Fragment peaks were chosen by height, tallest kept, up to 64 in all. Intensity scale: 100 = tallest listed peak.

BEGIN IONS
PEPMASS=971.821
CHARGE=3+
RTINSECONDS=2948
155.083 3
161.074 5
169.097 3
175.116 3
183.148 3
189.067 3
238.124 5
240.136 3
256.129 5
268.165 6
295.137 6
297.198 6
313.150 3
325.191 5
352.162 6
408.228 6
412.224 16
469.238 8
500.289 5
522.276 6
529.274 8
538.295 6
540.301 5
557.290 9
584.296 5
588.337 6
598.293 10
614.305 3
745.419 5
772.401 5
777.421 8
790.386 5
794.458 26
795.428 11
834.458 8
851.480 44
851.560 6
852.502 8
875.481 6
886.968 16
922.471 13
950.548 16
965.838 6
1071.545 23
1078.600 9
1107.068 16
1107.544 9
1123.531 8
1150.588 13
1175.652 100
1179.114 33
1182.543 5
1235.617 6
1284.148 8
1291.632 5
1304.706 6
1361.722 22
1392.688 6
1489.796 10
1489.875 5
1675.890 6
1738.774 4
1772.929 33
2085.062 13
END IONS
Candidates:
#1 GMTGPIGSAGPSGAPGEKGEPGAVGPPGLTGPR - very strong, 99%
Formula: C124H201N37O42S; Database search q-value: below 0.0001; Neutral mass: 2912.441 Da; Order not shown by the fragments: G1-M2, T3-G4, P11-G13, G16-E17, G22-A23, P26-P32
Explained peaks: 155.083 is int. GP, 161.074 is a2, 169.097 is int. AP, 175.116 is y1, 189.067 is b2, 256.129 is int. TGP, 268.165 is int. GPI, 313.150 is int. SAGP, 412.224 is y4-H2O, 469.238 is int. PGEKG, 588.337 is y13 2+, 614.305 is b7, 745.419 is y16 2+, 777.421 is y8-NH3, 794.458 is y8, 834.458 is y9-NH3, 851.480 is y9, 886.968 is y19 2+, 922.471 is y20 2+, 950.548 is y10, 1071.545 is y24 2+, 1078.600 is y12, 1107.068 is y25 2+, 1123.531 is b14-H2O, 1150.588 is y26 2+, 1175.652 is y13, 1179.114 is y27 2+, 1235.617 is y28 2+, 1284.148 is y29 2+, 1304.706 is y14, 1361.722 is y15, 1489.796 is y16, 1675.890 is y18, 1738.774 is b20, 1772.929 is y19, 2085.062 is y23

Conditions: Source organism: Cyprinus carpio. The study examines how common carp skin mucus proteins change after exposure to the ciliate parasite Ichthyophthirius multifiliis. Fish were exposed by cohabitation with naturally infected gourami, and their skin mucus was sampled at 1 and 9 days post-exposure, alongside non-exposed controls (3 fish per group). Sample details: material: skin mucus; treatment: non-exposed control; group: non-exposed control. The proteins were cleaved with trypsin. The instrument used was TripleTOF 5600.